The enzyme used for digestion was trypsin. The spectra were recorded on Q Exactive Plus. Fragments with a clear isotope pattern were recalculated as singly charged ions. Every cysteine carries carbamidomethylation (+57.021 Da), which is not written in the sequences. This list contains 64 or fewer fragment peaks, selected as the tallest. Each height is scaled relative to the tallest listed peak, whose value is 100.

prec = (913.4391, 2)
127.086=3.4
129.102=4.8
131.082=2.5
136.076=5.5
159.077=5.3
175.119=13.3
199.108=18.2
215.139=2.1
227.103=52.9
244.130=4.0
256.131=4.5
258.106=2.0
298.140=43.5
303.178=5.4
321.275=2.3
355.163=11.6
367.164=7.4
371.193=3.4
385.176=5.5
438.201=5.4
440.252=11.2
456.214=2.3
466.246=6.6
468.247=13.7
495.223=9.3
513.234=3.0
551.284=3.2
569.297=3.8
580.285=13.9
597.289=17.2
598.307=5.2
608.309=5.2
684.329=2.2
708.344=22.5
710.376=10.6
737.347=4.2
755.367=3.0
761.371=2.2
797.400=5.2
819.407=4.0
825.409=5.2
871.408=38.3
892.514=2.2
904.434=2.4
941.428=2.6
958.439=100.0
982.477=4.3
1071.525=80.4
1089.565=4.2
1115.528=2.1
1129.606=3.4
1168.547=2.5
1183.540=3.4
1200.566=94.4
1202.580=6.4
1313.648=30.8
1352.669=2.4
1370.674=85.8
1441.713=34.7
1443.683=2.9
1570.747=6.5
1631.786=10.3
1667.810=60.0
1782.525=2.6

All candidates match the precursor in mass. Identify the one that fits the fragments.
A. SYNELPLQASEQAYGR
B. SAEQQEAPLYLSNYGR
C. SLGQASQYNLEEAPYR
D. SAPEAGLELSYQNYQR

D, that is, SAPEAGLELSYQNYQR.

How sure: near certain
Identified fragments:
a2	131.082
imm. Y	136.076
b2	159.077
y1	175.119
internal PE-CO	199.108
internal PE	227.103
b3	256.131
internal EAG	258.106
internal APE	298.140
y2	303.178
internal PEAG	355.163
b4-H2O	367.164
internal EAGL	371.193
b4	385.176
b5-H2O	438.201
b5	456.214
y3	466.246
internal PEAGL	468.247
b6-H2O	495.223
b6	513.234
y4	580.285
internal PEAGLE	597.289
b7-H2O	608.309
y5	708.344
b8-H2O	737.347
b8	755.367
y14-H2O 2+	825.409
y6	871.408
parent-H2O 2+	904.434
y7	958.439
y8	1071.525
y9-NH3	1183.540
y9	1200.566
y10	1313.648
y11-H2O	1352.669
y11	1370.674
y12	1441.713
y13	1570.747
y14	1667.810